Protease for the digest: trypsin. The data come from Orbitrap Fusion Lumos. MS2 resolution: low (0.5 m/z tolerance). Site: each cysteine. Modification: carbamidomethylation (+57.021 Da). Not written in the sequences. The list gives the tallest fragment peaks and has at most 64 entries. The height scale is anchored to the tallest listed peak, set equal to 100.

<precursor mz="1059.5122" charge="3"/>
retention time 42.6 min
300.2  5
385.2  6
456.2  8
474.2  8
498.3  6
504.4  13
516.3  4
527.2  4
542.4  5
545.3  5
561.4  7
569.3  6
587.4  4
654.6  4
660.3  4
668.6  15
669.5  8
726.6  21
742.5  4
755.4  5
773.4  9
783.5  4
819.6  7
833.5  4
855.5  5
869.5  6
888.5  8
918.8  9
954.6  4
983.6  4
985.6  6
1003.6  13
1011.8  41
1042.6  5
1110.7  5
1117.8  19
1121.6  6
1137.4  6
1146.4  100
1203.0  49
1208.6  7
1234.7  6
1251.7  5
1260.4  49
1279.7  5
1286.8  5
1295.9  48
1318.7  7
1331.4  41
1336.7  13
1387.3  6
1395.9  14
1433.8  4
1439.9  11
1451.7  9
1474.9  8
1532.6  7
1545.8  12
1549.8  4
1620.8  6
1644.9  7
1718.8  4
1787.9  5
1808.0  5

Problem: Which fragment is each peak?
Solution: 1146.4 -> y21 2+ | 1203.0 -> y22 2+ | 1260.4 -> y23 2+ | 1295.9 -> y24 2+ | 1331.4 -> y25 2+ | 1011.8 -> y18 2+ | 726.6 -> y12 2+ | 1117.8 -> y20 2+ | 668.6 -> y18-H2O 3+ or y11 2+ | 1395.9 -> y26 2+ | 1003.6 -> y8 | 1336.7 -> y11 | 504.4 -> y4 | 773.4 -> b8 | 1451.7 -> y12 | 918.8 -> y16 2+ | 888.5 -> y7 | 1474.9 -> y28 2+ | 819.6 -> y14 2+ | 1532.6 -> y29 2+ | 1318.7 -> y11-H2O | 1620.8 -> y14-NH3 | 569.3 -> b6-H2O | 498.3 -> b5-H2O | 985.6 -> y8-H2O | 1279.7 -> b25 2+ | 1286.8 -> y24-H2O 2+ | 755.4 -> b8-H2O | 300.2 -> b3 | 587.4 -> b6 | 516.3 -> b5 | 1549.8 -> y13-NH3 | 1718.8 -> y15-H2O | 1433.8 -> y12-H2O

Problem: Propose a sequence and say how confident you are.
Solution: IDASEAADIGLVGEVVADDAFDDRIDELSR
Assignment confidence: firm
Other candidates: none close

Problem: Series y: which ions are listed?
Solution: y4, y7, y8, y11, y12, y14, y16, y18, y20, y21, y22, y23, y24, y25, y26, y28 and y29.

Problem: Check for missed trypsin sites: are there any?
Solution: 1, located after R24.

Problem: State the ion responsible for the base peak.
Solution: m/z 1146.4: y21 2+, the last 21 residues (GLVGEVVADDAFDDRIDELSR), charge 2+.